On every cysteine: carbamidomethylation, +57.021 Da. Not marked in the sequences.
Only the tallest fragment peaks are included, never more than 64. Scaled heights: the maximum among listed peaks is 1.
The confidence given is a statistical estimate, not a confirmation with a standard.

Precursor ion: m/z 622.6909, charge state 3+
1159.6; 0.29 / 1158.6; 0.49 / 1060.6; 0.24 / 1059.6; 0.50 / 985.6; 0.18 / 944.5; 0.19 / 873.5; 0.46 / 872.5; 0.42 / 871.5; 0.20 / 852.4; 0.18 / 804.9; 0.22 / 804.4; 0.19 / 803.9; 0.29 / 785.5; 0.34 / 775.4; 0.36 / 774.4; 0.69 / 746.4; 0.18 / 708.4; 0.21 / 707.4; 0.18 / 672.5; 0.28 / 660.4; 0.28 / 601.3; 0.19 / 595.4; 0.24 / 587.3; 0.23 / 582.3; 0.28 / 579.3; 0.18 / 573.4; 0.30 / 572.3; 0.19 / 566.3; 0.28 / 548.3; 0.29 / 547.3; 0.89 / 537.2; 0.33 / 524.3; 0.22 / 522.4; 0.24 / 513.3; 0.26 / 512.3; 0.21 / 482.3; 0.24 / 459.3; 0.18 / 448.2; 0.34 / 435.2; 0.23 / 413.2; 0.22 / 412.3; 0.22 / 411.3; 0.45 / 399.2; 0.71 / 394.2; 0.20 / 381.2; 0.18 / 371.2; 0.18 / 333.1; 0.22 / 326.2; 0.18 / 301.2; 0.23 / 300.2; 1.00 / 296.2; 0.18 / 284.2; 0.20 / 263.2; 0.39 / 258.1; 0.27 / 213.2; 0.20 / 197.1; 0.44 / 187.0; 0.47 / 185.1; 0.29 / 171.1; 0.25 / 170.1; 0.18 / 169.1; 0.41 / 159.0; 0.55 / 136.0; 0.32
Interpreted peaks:
y3	333.1
y4	448.2
y5	547.3
y7	774.4
y8	873.5
y9	944.5
y10	1059.6
y11	1158.6
b2	187.0
b3	300.2
b4	399.2
b5	512.3
b7	708.4
b4-H2O	381.2
a2	159.0
a4	371.2
y6 or b13(2+)	660.4
y5 isotope	548.3
y7 isotope	775.4
y10 isotope	1060.6
y11 isotope	1159.6
Putative IDs:
  DALVLPVVDAVNIVDSVK	firm, 99%
Modified residues: none
Precursor error: -0.1 ppm
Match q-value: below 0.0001
Observed mass: 1865.051 Da
Residues the ladder does not order: D1-A2, P6-V7, N12-I13, S16-K18

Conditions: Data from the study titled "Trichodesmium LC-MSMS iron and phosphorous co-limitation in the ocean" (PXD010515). Sample species: Trichodesmium erythraeum IMS101. Sample details: strain: IMS101. Proteins were cut into peptides with trypsin. Instrument: Orbitrap Fusion. MS2 resolution: low (0.5 m/z tolerance).